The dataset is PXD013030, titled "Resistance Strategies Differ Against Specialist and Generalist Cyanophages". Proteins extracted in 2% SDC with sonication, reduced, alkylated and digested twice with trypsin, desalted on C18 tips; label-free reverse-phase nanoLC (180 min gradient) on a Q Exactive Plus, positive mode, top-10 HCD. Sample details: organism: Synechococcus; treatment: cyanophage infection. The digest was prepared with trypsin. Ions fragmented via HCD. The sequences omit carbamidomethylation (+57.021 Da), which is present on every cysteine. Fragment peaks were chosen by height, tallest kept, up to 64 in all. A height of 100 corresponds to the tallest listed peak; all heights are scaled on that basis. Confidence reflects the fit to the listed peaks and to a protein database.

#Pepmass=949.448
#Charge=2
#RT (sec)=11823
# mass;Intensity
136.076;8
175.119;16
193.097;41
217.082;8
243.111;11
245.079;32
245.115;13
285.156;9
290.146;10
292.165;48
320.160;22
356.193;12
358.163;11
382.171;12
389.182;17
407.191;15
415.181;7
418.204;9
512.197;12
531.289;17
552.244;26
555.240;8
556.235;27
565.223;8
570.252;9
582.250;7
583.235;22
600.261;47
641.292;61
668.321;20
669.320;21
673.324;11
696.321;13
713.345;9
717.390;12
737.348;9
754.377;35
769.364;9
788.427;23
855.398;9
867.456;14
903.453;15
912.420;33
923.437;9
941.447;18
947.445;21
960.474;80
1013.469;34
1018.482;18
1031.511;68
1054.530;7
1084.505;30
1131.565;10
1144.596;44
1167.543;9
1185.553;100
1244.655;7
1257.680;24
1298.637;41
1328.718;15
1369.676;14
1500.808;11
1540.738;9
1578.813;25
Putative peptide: DELGNAITATGWLSSHPE
Conf.: 0.99
Alternative assignments: none in contention
Explained intensity: 40%; Bond coverage: 14 of 17; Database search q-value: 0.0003; Peptide ends: one end was not made by the enzyme; Residues whose order the peaks leave open: D1-E2, P17-E18
Peak identities: 217.082 (a2); 243.111 (int GNA); 245.079 (b2); 245.115 (y2); 285.156 (int LGN); 356.193 (int LGNA); 358.163 (b3); 382.171 (y3); 415.181 (b4); 512.197 (b5-NH3); 556.235 (y5); 582.250 (b6-H2O); 583.235 (b6-NH3); 600.261 (b6); 669.320 (y6); 696.321 (b7-NH3); 713.345 (b7); 855.398 (y7); 912.420 (y8); 1013.469 (y9); 1084.505 (y10); 1167.543 (y11-H2O); 1185.553 (y11); 1298.637 (y12); 1369.676 (y13); 1540.738 (y15)